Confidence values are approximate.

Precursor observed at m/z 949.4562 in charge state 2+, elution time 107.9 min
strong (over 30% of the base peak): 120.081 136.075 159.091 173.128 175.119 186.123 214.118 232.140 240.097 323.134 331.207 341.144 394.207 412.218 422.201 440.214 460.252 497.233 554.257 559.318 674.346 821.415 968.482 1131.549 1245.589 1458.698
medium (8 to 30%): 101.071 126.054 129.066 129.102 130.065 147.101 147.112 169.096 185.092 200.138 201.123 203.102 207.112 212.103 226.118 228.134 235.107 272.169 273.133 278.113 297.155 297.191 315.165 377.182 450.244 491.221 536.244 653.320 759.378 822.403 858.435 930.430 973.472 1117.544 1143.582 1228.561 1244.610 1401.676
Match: [-17.0265]-QQTVGGVNYFFDVEVGR, probability 0.99
Modified residues: cyclisation to pyroglutamate on the N-terminus; Formula: C86H124N22O27; Calculated monoisotopic mass: 1896.9006 Da; Matched intensity: 75%; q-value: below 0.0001; Protein's organism: Homo sapiens; Order not fixed by the main ion series: Q1-Q2
Peak annotations: 175.119 is y1 +R | 232.140 is y2 +G | 331.207 is y3 +V | 460.252 is y4 +E | 559.318 is y5 +V | 674.346 is y6 +D | 821.415 is y7 +F | 968.482 is y8 +F | 1131.549 is y9 +Y | 1245.589 is y10 +N | 1401.676 is y12 +GV | 1458.698 is y13 +G | 240.097 is b2 +[-17.0265]-QQ | 341.144 is b3 +T | 440.214 is b4 +V | 497.233 is b5 +G | 554.257 is b6 +G | 653.320 is b7 +V | 930.430 is b9 +NY | 1228.561 is y10-NH3 | 323.134 is b3-H2O | 422.201 is b4-H2O | 536.244 is b6-H2O | 212.103 is a2 | 412.218 is a4 | 173.128 is internal TV-CO | 186.123 is internal VN-CO | 201.123 is internal TV | 214.118 is internal VN | 278.113 is internal NY | 315.165 is internal TVGG | 377.182 is internal VNY | 101.071 is Q immonium | 120.081 is F immonium | 136.075 is Y immonium

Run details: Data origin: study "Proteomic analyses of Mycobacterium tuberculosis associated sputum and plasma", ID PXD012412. Species in the dataset: Mycobacterium tuberculosis and Homo sapiens. Sample conditions: extract: FASP tryptic digest. Digestion was done with trypsin. Instrument: Q Exactive (fragmentation by HCD).